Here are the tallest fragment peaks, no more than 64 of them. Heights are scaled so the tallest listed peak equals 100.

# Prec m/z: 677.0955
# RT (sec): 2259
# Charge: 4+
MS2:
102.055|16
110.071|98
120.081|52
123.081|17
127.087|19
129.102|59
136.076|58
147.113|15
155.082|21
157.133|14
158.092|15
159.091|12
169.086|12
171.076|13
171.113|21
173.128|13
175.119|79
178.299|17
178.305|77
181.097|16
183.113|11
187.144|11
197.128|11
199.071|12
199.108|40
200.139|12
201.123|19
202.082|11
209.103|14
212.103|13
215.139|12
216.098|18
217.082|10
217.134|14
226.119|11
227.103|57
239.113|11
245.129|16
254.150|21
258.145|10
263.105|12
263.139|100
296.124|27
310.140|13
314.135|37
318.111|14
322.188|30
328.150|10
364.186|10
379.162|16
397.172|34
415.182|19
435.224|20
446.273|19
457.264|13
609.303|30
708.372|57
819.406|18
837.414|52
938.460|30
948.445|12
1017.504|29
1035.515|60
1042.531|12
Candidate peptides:
1. LAHKDFTATGVITNSNPTEVM(diox)ATVR, probability 40%
2. another sequence or form, probability 60%
Precursor neutral mass: 2704.353 Da
Peak identities:
110.071  Imm-H
175.119  y1
1035.515  y9
708.372  y6
120.081  Imm-F
837.414  y7
938.460  y8
609.303  y5
322.188  b3
1017.504  y9-H2O
446.273  y4
819.406  y7-H2O
102.055  Imm-E
158.092  y1-NH3
217.134  b4-NH3^2
157.133  a2
310.140  int(PTE-H2O)
1042.531  b10
258.145  int(TGV)
328.150  int(PTE)

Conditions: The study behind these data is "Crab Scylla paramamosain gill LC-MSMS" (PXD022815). The sample was obtained from Scylla paramamosain. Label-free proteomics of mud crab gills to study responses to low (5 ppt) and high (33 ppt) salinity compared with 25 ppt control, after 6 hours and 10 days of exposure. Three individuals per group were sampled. The protease here was trypsin. These are HCD spectra acquired on Orbitrap Fusion Lumos.